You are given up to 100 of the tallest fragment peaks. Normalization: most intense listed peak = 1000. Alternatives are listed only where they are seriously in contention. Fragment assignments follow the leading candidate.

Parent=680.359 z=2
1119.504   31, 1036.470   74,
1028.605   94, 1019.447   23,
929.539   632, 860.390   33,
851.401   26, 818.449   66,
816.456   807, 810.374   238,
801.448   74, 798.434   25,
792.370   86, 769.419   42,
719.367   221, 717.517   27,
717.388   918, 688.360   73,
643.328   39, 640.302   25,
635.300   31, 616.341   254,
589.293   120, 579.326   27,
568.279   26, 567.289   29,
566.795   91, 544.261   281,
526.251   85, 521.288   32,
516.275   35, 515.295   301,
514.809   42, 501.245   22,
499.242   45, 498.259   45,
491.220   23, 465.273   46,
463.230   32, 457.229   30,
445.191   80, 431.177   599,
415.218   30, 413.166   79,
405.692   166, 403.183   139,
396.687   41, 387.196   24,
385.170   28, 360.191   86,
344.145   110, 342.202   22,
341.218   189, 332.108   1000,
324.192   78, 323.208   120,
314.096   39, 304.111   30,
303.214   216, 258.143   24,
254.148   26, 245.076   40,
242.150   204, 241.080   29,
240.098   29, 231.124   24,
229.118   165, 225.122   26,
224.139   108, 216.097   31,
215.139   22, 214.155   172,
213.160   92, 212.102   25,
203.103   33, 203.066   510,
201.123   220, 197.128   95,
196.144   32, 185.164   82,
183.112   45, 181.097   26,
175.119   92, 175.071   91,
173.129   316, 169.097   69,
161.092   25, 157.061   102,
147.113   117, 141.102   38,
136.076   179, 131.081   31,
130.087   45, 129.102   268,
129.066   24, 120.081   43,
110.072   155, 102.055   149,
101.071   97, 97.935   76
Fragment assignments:
147.113 → y1
303.214 → y2
515.295 → y4
616.341 → y5
717.388 → y6
816.456 → y7
929.539 → y8
465.273 → y8++
1028.605 → y9
514.809 → y9++
579.326 → y10++
203.066 → b2
332.108 → b3
431.177 → b4
544.261 → b5
643.328 → b6
129.102 → y1-H2O
130.087 → y1-NH3
314.096 → b3-H2O
413.166 → b4-H2O
526.251 → b5-H2O
175.071 → a2
304.111 → a3
403.183 → a4
173.129 → internal VT-CO
183.112 → internal VT-H2O
185.164 → internal VL-CO
201.123 → internal VT
203.103 → internal TT
213.160 → internal VL
229.118 → internal EV
245.076 → internal DE
324.192 → internal EVL-H2O
342.202 → internal EVL
344.145 → internal DEV
457.229 → internal DEVL
102.055 → imm(E)
ID: SDEVLVTTPDRK, probability 0.99
Mods: none | Molecular formula: C57H98N16O22 | Protein's organism: Nematostella vectensis | Precursor neutral mass: 1358.703 Da | Order not fixed by the main ion series: S1-D2, P9-D10

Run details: The sample analysed here came from Nematostella vectensis. Digest: trypsin. The fragmentation method was HCD, and the measurements were made on Q Exactive.